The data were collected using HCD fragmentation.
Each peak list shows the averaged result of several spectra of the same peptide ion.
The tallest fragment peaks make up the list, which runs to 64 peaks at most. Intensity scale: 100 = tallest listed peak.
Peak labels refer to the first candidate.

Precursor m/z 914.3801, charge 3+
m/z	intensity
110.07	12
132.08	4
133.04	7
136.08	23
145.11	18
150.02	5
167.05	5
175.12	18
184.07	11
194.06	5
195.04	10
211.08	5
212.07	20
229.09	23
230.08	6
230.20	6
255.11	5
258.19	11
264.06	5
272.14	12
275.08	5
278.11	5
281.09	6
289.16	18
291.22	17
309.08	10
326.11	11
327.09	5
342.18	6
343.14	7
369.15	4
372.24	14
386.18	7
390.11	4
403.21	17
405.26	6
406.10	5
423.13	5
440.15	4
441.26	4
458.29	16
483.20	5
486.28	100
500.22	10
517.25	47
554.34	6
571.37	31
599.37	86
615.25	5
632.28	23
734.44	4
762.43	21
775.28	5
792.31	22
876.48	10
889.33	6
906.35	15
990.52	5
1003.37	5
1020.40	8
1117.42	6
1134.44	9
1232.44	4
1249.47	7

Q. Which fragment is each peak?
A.
133.04,Imm-C(cam)
136.08,Imm-Y
145.11,whole tag
175.12,y1
229.09,int. NN
230.08,int. DN
230.20,a1
258.19,b1
272.14,y2-NH3
275.08,int. NC(cam)
278.11,int. YN
289.16,y2
342.18,int. NNI
343.14,int. NNN
372.24,b2
386.18,y3-NH3
390.11,int. NC(cam)D
403.21,y3
458.29,a3
486.28,b3
500.22,y4-NH3
517.25,y4
571.37,a4
599.37,b4
615.25,y5-NH3
632.28,y5
734.44,a5
762.43,b5
775.28,y6-NH3
792.31,y6
876.48,b6
889.33,y7-NH3
906.35,y7
990.52,b7
1003.37,y8-NH3
1020.40,y8
1117.42,y9-NH3
1134.44,y9
1232.44,y10-NH3
1249.47,y10

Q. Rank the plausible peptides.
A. (itraq4)-INNIYNNNNNC(cam)DNNNC(cam)DNNNR - confident

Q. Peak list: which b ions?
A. b1, b2, b3, b4, b5, b6 and b7.

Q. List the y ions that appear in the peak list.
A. y1, y2, y3, y4, y5, y6, y7, y8, y9 and y10.